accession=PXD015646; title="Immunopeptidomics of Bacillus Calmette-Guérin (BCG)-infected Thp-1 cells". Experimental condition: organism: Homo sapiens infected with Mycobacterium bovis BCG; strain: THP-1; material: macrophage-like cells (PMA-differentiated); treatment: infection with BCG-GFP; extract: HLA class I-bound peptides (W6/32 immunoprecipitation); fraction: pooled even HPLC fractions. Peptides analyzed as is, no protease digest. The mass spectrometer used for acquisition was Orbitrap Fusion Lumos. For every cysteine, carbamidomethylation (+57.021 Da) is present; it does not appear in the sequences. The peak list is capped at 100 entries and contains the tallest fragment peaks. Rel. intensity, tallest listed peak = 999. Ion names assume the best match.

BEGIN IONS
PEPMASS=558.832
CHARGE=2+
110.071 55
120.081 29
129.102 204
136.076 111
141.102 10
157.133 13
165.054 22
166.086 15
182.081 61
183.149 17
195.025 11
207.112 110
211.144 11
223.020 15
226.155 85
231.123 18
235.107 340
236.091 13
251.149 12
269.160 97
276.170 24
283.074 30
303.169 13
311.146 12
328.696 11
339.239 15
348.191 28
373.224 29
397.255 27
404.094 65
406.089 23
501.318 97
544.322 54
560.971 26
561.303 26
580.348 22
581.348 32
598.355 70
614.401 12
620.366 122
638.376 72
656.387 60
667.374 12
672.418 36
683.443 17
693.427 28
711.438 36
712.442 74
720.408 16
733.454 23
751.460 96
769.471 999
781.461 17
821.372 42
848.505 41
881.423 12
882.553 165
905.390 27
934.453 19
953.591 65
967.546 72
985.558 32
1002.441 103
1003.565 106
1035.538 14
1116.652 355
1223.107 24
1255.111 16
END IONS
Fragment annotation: y2 at 269.16 | y3 at 397.26 | y4 at 544.32 | y5 at 672.42 | y6 at 769.47 | y7 at 882.55 | y8 at 953.59 | b2 at 235.11 | b3 at 348.19 | b6 at 720.41 | b7 at 848.51 | b8 at 985.56 | y2-H2O at 251.15 | b8-H2O at 967.55 | a2 at 207.11 | prec at 1116.65 | IP-CO internal at 183.15 | IP internal at 211.14 | PK internal at 226.16 | KF internal at 276.17 | IPK internal at 339.24 | PKF internal at 373.22 | PKFK internal at 501.32 | PKFKH internal at 638.38 | Imm-H at 110.07 | Imm-F at 120.08 | Imm-Y at 136.08
Match: YAIPKFKHL
Confidence: very strong, 99%
Modifications: none
Molecular formula: C56H85N13O11
Monoisotopic mass: 1115.6492 Da
Share of listed intensity explained: 66%
Backbone bonds with an ion: 8 of 8
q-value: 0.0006
Protein match: Phospholipid-transporting ATPase IH (ATP11A, P98196)
Neutral mass: 1115.649 Da
Order taken from the database: none